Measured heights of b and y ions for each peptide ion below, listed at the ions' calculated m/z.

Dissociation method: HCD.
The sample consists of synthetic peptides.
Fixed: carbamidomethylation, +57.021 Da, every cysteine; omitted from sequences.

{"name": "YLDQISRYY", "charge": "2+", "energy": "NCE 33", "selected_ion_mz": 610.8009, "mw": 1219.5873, "mz": [182.081, 277.155, 345.145, 392.182, 438.732, 501.246, 520.240, 588.278, 633.324, 701.362, 829.420, 876.457, 944.447, 1057.531], "int": [33, 177, 39, 84, 5, 54, 39, 426, 6, 297, 323, 59, 1000, 163], "ann": ["y1", "b2", "y2", "b3", "b7(2+)", "y3", "b4", "y4", "b5", "y5", "y6", "b7", "y7", "y8"]}

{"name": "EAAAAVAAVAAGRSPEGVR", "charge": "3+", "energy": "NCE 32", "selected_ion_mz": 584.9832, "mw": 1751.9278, "mz": [175.119, 201.087, 272.124, 331.209, 343.161, 414.198, 429.233, 464.752, 500.270, 513.267, 549.804, 557.304, 584.304, 585.323, 620.841, 644.336, 670.376, 705.894, 741.413, 776.931, 812.450], "int": [79, 109, 89, 68, 44, 33, 21, 33, 75, 10, 122, 23, 7, 397, 1000, 21, 769, 727, 391, 396, 46], "ann": ["y1", "b2", "b3", "y3", "b4", "b5", "y8(2+)", "y9(2+)", "y10(2+)", "b6", "y11(2+)", "y5", "b7", "y12(2+)", "y13(2+)", "y6", "y14(2+)", "y15(2+)", "y16(2+)", "y17(2+)", "y18(2+)"]}

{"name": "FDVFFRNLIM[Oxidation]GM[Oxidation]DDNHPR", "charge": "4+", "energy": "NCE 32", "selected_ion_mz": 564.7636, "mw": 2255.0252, "mz": [175.119, 205.119, 262.140, 263.103, 272.172, 319.654, 362.171, 377.167, 409.231, 450.685, 479.196, 520.272, 523.274, 552.714, 583.272, 609.255, 632.294, 638.300, 665.317, 703.660, 753.327, 812.409, 874.404, 900.363, 926.452, 947.938, 957.384, 1039.536, 1104.420], "int": [168, 104, 109, 1000, 933, 38, 245, 37, 152, 45, 172, 25, 327, 382, 123, 34, 308, 257, 200, 92, 338, 39, 108, 37, 125, 119, 284, 131, 167], "ann": ["y1", "y3(2+)", "y4(2+)", "b2", "y2", "y5(2+)", "b3", "y6(2+)", "y3", "y7(2+)", "y8(2+)", "b8(2+)", "y4", "y9(2+)", "y14(3+)", "y10(2+)", "y15(3+)", "y5", "y16(3+)", "y17(3+)", "y6", "b6", "y14(2+)", "y7", "b7", "y15(2+)", "y8", "b8", "y9"]}

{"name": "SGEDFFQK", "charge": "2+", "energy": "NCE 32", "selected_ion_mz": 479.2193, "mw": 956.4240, "mz": [145.061, 147.113, 274.103, 275.171, 285.158, 389.130, 422.240, 536.199, 569.308, 683.267, 684.335, 813.378, 870.399], "int": [1000, 455, 207, 493, 45, 151, 688, 69, 620, 23, 955, 476, 546], "ann": ["b2", "y1", "b3", "y2", "y4(2+)", "b4", "y3", "b5", "y4", "b6", "y5", "y6", "y7"]}

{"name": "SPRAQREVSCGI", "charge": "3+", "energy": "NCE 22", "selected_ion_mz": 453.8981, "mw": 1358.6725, "mz": [132.102, 189.123, 348.699, 349.154, 413.220, 436.186, 462.754, 506.270, 586.285, 614.796], "int": [85, 73, 2, 13, 6, 7, 46, 79, 310, 1000], "ann": ["y1", "y2", "b6(2+)", "y3", "b7(2+)", "y4", "b8(2+)", "b9(2+)", "b10(2+)", "b11(2+)"]}

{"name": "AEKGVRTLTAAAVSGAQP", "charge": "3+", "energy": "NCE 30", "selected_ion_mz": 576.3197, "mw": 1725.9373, "mz": [116.071, 201.087, 244.129, 315.166, 329.182, 386.203, 478.780, 514.298, 549.817, 585.336, 621.844, 634.870, 641.373, 671.378, 678.386, 706.896, 742.415, 742.421, 806.444, 855.505, 956.552, 1027.589, 1098.627, 1169.664, 1268.732, 1355.764, 1412.786, 1483.823], "int": [880, 32, 46, 41, 10, 16, 10, 42, 273, 1000, 35, 400, 15, 24, 122, 304, 169, 169, 92, 19, 14, 29, 51, 109, 54, 10, 7, 23], "ann": ["y1", "b2", "y2", "y3", "b3", "b4", "b9(2+)", "b10(2+)", "b11(2+)", "b12(2+)", "y13(2+)", "b13(2+)", "b6", "y14(2+)", "b14(2+)", "b15(2+)", "b16(2+)", "b7", "b17(2+)", "b8", "b9", "b10", "b11", "b12", "b13", "b14", "b15", "b16"]}

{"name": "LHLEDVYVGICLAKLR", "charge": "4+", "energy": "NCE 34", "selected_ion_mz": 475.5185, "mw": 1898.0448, "mz": [175.119, 247.142, 251.150, 288.203, 364.234, 380.729, 416.298, 437.271, 465.781, 487.335, 493.277, 515.315, 596.847, 600.419, 608.304, 707.372, 760.450, 870.436, 930.555], "int": [327, 79, 458, 79, 189, 657, 161, 302, 1000, 391, 101, 612, 181, 402, 538, 762, 824, 308, 281], "ann": ["y1", "b4(2+)", "b2", "y2", "b3", "y6(2+)", "y3", "y7(2+)", "y8(2+)", "y4", "b4", "y9(2+)", "y10(2+)", "y5", "b5", "b6", "y6", "b7", "y8"]}

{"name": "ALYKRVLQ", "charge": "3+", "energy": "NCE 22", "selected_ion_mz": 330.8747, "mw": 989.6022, "mz": [147.076, 185.128, 260.160, 322.216, 348.192, 366.232, 403.748, 422.774, 460.290, 515.330, 643.425, 731.456, 806.488], "int": [117, 138, 13, 34, 6, 18, 1000, 62, 554, 56, 90, 11, 16], "ann": ["y1", "b2", "y2", "y5(2+)", "b3", "b6(2+)", "y6(2+)", "b7(2+)", "y7(2+)", "y4", "y5", "b6", "y6"]}

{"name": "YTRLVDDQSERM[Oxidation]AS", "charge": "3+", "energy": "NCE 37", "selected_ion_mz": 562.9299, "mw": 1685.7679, "mz": [106.050, 177.087, 211.113, 265.118, 267.655, 317.190, 324.122, 374.703, 421.219, 432.217, 480.223, 534.303, 609.266, 682.334, 696.298, 748.399, 755.851, 762.360, 824.357, 863.426, 991.484, 1054.411], "int": [330, 92, 30, 136, 66, 39, 19, 92, 425, 138, 239, 405, 373, 484, 835, 796, 94, 83, 75, 1000, 117, 26], "ann": ["y1", "y2", "b3(2+)", "b2", "b4(2+)", "b5(2+)", "y3", "b6(2+)", "b3", "b7(2+)", "y4", "b4", "y5", "b11(2+)", "y6", "b6", "b12(2+)", "y13(2+)", "y7", "b7", "b8", "y9"]}

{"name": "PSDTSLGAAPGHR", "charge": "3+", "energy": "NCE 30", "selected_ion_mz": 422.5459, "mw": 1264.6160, "mz": [175.119, 185.092, 233.630, 269.148, 300.119, 312.178, 369.199, 401.167, 466.252, 488.199, 537.289, 601.283, 608.326, 658.304, 665.348, 729.341], "int": [112, 41, 504, 79, 66, 41, 150, 39, 1000, 127, 170, 26, 60, 152, 187, 75], "ann": ["y1", "b2", "y4(2+)", "y5(2+)", "b3", "y2", "y3", "b4", "y4", "b5", "y5", "b6", "y6", "b7", "y7", "b8"]}

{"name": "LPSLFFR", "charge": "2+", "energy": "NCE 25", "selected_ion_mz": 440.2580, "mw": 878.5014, "mz": [175.119, 211.144, 291.674, 298.176, 322.187, 335.190, 383.716, 411.260, 469.256, 558.329, 582.340, 669.372, 766.425], "int": [10, 71, 1, 22, 16, 3, 1000, 5, 90, 2, 77, 342, 197], "ann": ["y1", "b2", "y4(2+)", "b3", "y2", "y5(2+)", "y6(2+)", "b4", "y3", "b5", "y4", "y5", "y6"]}